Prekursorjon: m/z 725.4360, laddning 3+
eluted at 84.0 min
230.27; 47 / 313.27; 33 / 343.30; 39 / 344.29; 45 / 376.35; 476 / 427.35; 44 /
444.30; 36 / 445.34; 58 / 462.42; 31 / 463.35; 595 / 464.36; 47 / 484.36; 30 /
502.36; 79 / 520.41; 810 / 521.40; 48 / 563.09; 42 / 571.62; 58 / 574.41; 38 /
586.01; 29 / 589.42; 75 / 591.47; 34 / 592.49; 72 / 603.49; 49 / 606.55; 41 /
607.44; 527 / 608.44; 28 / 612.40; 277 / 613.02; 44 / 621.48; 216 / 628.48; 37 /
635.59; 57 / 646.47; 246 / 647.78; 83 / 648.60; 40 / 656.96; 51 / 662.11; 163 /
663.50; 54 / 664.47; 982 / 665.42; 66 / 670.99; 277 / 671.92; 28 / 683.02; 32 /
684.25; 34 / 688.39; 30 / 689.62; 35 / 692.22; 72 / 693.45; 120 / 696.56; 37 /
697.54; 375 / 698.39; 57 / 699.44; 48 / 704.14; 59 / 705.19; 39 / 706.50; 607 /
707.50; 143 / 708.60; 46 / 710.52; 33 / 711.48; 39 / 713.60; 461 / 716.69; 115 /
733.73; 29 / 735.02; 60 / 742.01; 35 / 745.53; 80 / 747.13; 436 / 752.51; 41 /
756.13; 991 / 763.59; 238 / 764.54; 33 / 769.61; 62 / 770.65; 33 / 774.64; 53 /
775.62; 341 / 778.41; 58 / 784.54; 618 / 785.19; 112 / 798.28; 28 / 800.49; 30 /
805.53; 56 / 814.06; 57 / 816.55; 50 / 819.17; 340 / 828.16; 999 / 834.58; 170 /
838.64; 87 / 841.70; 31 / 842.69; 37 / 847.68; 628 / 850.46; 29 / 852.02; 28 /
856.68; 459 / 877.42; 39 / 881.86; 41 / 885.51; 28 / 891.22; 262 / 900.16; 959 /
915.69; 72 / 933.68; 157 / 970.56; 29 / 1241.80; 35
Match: SQGK[TMT6plex]VLQATVVAVGSGSK[TMT6plex]
Confidence: confident, 99%
Other contenders: none found
Modifications: a TMT 6/10/11-plex tag on K4 and a TMT 6/10/11-plex tag on K18 | Formula: C89[13C]8H170N24[15N]2O29 | Precursor mass error: +1.2 ppm | Source protein: 10 kDa heat shock protein, mitochondrial (HSPE1, P61604) | Location: 37-54 | Measured neutral mass: 2173.286 Da
Annotated peaks: y1 376.35, y2-H2O 445.34, y2 463.35, y2 isotope 464.36, y3-H2O 502.36, y3 520.41, y4-H2O 589.42, y4 607.44, y4 isotope 608.44, b4-H2O or b10-H2O 2+ 612.40, b10 2+ 621.48, y5-H2O 646.47, b11-H2O 2+ 662.11, y5 664.47, y5 isotope 665.42, b11 2+ 670.99, b12-H2O 2+ 697.54, b12 2+ 706.50, b5-H2O 711.48, y6-H2O 745.53, b13-H2O 2+ 747.13, b13 2+ 756.13, y6 763.59, y6 isotope 764.54, b14-H2O 2+ 775.62, b14 2+ 784.54, y7-H2O 816.55, b15-H2O 2+ 819.17, b15 2+ 828.16, y7 834.58, b6 842.69, b16-H2O 2+ 847.68, b16 2+ 856.68, b17-H2O 2+ 891.22, b17 2+ 900.16, y8 933.68, b10 1241.80

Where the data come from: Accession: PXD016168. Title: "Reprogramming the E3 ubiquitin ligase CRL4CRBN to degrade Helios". The analysed material came from Homo sapiens. The study develops small-molecule molecular glues that reprogram the CRL4-CRBN E3 ligase to degrade the Treg transcription factor Helios. Global proteomics in Jurkat cells treated with DMSO (triplicate) or 1 µM of compound ALV1 or ALV2 for 4 hours assesses degradation selectivity, with all conditions multiplexed in one TMT 11-plex pool analysed as 24 fractions. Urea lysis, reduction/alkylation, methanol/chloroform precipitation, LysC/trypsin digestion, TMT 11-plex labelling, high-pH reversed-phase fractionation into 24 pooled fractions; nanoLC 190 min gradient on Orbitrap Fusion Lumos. The sample: run type: fraction series; strain: Jurkat; material: cells; health: T-cell acute lymphoblastic leukemia cell line; time: 4 hours; tmt channels: vehicle (DMSO) x3, ALV1 1 µM, ALV2 1 µM; fraction: 12. The digest was prepared with trypsin. Fragmentation: CID; instrument: Orbitrap Fusion Lumos. Expect fragment mass errors of up to 0.5 m/z.